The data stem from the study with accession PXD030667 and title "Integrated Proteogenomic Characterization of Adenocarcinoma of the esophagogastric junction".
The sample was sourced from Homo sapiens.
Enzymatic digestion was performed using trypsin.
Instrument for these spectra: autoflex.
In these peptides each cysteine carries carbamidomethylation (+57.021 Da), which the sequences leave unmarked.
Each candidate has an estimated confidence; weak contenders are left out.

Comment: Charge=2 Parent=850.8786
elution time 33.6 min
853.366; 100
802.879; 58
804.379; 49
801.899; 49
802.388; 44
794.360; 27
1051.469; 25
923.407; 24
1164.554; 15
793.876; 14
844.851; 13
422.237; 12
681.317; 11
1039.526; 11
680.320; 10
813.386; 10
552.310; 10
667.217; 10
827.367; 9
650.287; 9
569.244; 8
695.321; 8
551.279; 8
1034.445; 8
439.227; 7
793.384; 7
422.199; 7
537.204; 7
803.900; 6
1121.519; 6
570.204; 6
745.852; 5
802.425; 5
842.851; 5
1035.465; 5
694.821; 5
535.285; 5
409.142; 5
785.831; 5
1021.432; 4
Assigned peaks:
422.237 → y3 +FQK
551.279 → y4 +E
680.320 → y5 +E
794.360 → y6 +N
923.407 → y7 +E
1051.469 → y8 +Q
1164.554 → y9 +L
409.142 → b3 +LQS(ph)
537.204 → b4 +Q
650.287 → b5 +L
1021.432 → b8 +QEN
1034.445 → y8-NH3
681.317 → y11-H3PO4++
785.831 → y12-NH3++
439.227 → b4-H3PO4
552.310 → b5-H3PO4
801.899 → p-H3PO4++
Candidates, best first:
1. LQS(ph)QLQENEEFQK | 0.99
Formula: C69H110N19O29P
Explained intensity: 37%
Bond coverage: 8 of 12
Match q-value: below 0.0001
Organism: Homo sapiens
Order taken from the database: L1-S3, F11-K13